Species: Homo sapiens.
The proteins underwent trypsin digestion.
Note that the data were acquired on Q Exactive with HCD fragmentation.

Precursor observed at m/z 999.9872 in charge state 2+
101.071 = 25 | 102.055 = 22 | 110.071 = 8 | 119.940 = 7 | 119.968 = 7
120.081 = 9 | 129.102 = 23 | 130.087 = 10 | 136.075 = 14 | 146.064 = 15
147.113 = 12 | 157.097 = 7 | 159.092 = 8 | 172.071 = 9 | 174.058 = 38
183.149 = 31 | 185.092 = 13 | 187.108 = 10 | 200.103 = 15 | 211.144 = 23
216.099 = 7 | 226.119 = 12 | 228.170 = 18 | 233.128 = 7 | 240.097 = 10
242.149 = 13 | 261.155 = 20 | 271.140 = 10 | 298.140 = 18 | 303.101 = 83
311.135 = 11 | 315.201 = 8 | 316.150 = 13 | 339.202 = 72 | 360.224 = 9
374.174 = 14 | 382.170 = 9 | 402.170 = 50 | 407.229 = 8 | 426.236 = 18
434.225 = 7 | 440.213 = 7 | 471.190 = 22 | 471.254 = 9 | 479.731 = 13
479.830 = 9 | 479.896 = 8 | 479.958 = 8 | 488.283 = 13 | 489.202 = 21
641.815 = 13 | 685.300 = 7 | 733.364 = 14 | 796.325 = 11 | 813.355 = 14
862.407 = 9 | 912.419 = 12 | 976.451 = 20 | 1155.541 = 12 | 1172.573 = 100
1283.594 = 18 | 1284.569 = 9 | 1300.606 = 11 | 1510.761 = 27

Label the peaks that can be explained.
y1 +K 147.113
y2 +N 261.155
y3 +V 360.224
y4 +Q 488.283
y6 +NM 733.364
y7 +E 862.407
y8 +N 976.451
y10 +PV 1172.573
y13 +PLQ 1510.761
b1 +[Acetyl]-M 174.058
b2 +E 303.101
b3 +V 402.170
b4 +S 489.202
y1-H2O 129.102
y1-NH3 130.087
y4-NH3 471.254
y10-NH3 1155.541
y11-NH3 1283.594
y11-H2O++ 641.815
b4-H2O 471.190
a1 146.064
a3 374.174
internal SP-CO 157.097
internal PL-CO 183.149
internal SP 185.092
internal VS 187.108
internal PL 211.144
internal QP 226.119
internal LQ 242.149
internal EVS-H2O 298.140
internal EVS 316.150
internal PLQ 339.202
internal SPLQ 426.236
internal PVNE 440.213
internal PVNENM 685.300
immonium Q 101.071
immonium E 102.055

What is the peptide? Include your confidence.
[Acetyl]-MEVSPLQPVNENMQVNK, 99%

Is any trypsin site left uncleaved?
None.